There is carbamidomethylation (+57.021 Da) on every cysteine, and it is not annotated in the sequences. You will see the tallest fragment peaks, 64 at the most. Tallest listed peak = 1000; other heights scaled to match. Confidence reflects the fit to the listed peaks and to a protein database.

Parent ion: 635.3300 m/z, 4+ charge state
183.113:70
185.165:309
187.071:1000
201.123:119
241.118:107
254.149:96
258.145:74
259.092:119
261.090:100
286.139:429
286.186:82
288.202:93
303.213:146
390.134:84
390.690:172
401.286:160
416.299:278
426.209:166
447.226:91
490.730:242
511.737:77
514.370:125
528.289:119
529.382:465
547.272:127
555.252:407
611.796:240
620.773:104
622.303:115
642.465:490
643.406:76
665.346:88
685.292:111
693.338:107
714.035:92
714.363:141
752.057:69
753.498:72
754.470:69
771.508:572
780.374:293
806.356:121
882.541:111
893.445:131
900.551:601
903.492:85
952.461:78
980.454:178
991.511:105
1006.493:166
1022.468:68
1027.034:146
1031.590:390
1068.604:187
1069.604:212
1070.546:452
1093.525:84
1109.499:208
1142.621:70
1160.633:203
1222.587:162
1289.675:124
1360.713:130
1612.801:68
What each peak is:
int. IS-H2O	183.113
b2	187.071
int. IS	201.123
a3	258.145
int. EE	259.092
int. EM	261.090
b3	286.139
y2-NH3	286.186
y2	303.213
int. EEM	390.134
y3	416.299
y4	529.382
y5	642.465
y18^3+	714.035
y18^3+ 13C	714.363
y6-H2O	753.498
y6	771.508
y7-H2O	882.541
y7	900.551
y16^2+	991.511
y17^2+	1027.034
y8	1031.590
y18^2+	1070.546
y9-H2O	1142.621
y9	1160.633
y10	1289.675
y11	1360.713
y13	1612.801
Match: DAVISANVRHDAEEMEELLIRK
Chance of being right: 99%
PTMs: none
Molecular formula: C107H180N32O37S
Calculated monoisotopic mass: 2537.2908 Da
Precursor error: +0.0 ppm
Matched intensity: 56%
Cleavages seen: 16 of 21
Source protein: Flagellar attachment zone protein 1 conserved domain-containing protein (LMXM_26_1960, E9AYH6)
Residues the ladder does not order: D1-A2, N7-R9, H10-D11, R21-K22

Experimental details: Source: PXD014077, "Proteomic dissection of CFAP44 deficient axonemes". The sample analysed here came from Leishmania mexicana MHOM/GT/2001/U1103. Promastigotes extracted with 1% octylglucoside, then 1M NaCl; flagellar skeletons purified by sucrose gradient centrifugation; FASP tryptic digestion; LC-MS/MS on Q Exactive; label-free quantitation (SINQ). The sample: strain: MHOM/GT/2001/U1103 Cas9 T7; material: flagellar skeletons (axonemes) of promastigotes; genotype: parental (Cas9 T7); extract: detergent- and salt-insoluble flagellar skeleton fraction. Digestion: trypsin. Measured on Q Exactive (HCD).